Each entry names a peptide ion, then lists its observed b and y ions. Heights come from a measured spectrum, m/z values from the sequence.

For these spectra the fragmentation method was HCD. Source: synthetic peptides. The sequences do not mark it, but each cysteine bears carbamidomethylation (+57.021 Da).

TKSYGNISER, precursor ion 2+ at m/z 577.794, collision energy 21
175.119 <4> = y1
230.150 <67> = b2
304.162 <1> = y2
317.182 <10> = b3
391.194 <5> = y3
463.222 <1> = y8++
480.245 <6> = b4
504.278 <3> = y4
527.270 <10> = y9++
537.267 <3> = b5
618.321 <3> = y5
651.310 <1> = b6
675.342 <14> = y6
764.394 <4> = b7
838.405 <16> = y7
851.426 <1> = b8
925.437 <100> = y8
980.468 <3> = b9

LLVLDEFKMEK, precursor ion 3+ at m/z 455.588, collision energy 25
147.113 <3> = y1
227.175 <20> = b2
276.155 <1> = y2
326.244 <2> = b3
341.683 <2> = y5++
406.205 <1> = y6++
407.196 <2> = y3
439.328 <1> = b4
463.718 <8> = y7++
520.260 <33> = y8++
535.291 <2> = y4
554.355 <1> = b5
569.794 <100> = y9++
626.336 <28> = y10++
682.359 <4> = y5
811.402 <4> = y6
926.429 <20> = y7
1039.513 <8> = y8
1138.581 <1> = y9

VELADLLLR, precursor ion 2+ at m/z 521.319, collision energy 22
175.119 <4> = y1
229.118 <90> = b2
288.203 <5> = y2
342.202 <18> = b3
401.287 <8> = y3
407.263 <6> = y7++
413.239 <9> = b4
471.785 <6> = y8++
514.371 <6> = y4
528.266 <5> = b5
629.398 <22> = y5
700.435 <45> = y6
813.519 <100> = y7
942.562 <11> = y8

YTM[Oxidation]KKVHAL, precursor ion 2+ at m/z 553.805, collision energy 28
132.102 <13> = y1
203.139 <15> = y2
265.118 <19> = b2
340.198 <23> = y3
421.749 <51> = y7++
452.739 <54> = b7++
472.273 <66> = y8++
488.258 <100> = b8++
567.361 <17> = y5
695.456 <30> = y6
842.492 <45> = y7
904.471 <22> = b7

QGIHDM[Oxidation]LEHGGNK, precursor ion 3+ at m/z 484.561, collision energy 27
147.113 <40> = y1
186.087 <15> = b2
256.632 <79> = y5++
261.156 <7> = y2
299.171 <17> = b3
318.177 <9> = y3
321.154 <8> = y6++
349.650 <6> = b6++
375.199 <83> = y4
377.696 <7> = y7++
406.192 <4> = b7++
436.230 <3> = b4
451.213 <58> = y8++
470.713 <3> = b8++
508.727 <68> = y9++
512.258 <100> = y5
539.243 <6> = b9++
551.257 <3> = b5
577.256 <87> = y10++
596.264 <11> = b11++
633.798 <23> = y11++
641.300 <31> = y6
653.286 <40> = b12++
662.309 <58> = y12++
698.293 <3> = b6
754.384 <11> = y7
811.377 <2> = b7
901.420 <3> = y8
940.419 <5> = b8
1016.447 <5> = y9

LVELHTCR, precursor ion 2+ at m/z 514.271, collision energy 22
175.119 <10> = y1
213.160 <57> = b2
287.132 <6> = y4++
335.150 <5> = y2
342.202 <46> = b3
343.674 <17> = y5++
408.195 <100> = y6++
436.197 <25> = y3
455.286 <14> = b4
457.729 <44> = y7++
573.256 <65> = y4
592.345 <13> = b5
686.340 <32> = y5
815.383 <90> = y6

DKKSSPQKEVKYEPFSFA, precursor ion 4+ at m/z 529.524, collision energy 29
237.123 <31> = y2
244.129 <7> = b2
324.155 <1> = y3
372.224 <4> = b3
386.203 <1> = b7++
450.251 <7> = b8++
459.256 <4> = b4
514.772 <7> = b9++
516.607 <7> = b13+++
546.288 <5> = b5
548.958 <10> = b14+++
564.306 <13> = b10++
568.277 <2> = y5
597.981 <26> = b15+++
626.991 <100> = b16+++
667.354 <10> = y17+++
676.014 <18> = b17+++
709.886 <3> = b12++
771.400 <3> = b7
774.407 <13> = b13++
822.933 <2> = b14++
896.467 <6> = b15++
939.983 <17> = b16++